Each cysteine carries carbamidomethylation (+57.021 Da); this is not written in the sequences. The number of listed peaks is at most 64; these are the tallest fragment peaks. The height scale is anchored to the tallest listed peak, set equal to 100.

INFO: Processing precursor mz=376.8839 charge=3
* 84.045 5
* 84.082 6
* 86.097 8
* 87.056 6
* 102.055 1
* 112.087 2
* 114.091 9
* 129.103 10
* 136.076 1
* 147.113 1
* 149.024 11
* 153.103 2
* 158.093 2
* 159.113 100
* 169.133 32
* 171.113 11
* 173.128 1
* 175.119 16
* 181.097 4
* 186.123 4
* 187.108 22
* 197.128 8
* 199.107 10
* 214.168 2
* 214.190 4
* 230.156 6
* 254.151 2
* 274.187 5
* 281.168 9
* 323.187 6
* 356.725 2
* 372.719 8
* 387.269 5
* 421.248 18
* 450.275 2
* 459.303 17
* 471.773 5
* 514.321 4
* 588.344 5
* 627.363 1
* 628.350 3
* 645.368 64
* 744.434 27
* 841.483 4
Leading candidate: SVTPVGEGKVR 0.99
Modifications: none; Calculated mass: 1127.6299 Da; Precursor error: -0.0 ppm; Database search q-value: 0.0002; Protein's organism: Dreissena polymorpha; Measured neutral mass: 1127.630 Da; Order taken from the database: S1-V2, G8-K9
Ions assigned: 175.119 y1; 274.187 y2; 459.303 y4; 230.156 y4^2; 588.344 y5; 645.368 y6; 323.187 y6^2; 744.434 y7; 372.719 y7^2; 841.483 y8; 421.248 y8^2; 281.168 y8^3; 471.773 y9^2; 187.108 b2; 158.093 y1-17; 627.363 y6-18; 159.113 a2; 169.133 PV-28 internal; 171.113 TP-28 internal; 181.097 TP-18 internal; 186.123 GK internal; 197.128 PV internal; 199.107 TP internal; 254.151 PVG internal; 84.045 immonium E-18; 84.082 immonium K-17; 102.055 immonium E; 112.087 immonium R-17

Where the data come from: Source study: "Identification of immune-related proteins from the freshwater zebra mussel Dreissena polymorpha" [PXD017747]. The sample was taken from Dreissena polymorpha. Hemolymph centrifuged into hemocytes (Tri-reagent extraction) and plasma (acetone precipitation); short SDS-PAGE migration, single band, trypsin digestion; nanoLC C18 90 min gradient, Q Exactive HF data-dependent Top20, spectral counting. The digestion used trypsin. Run on Q Exactive HF.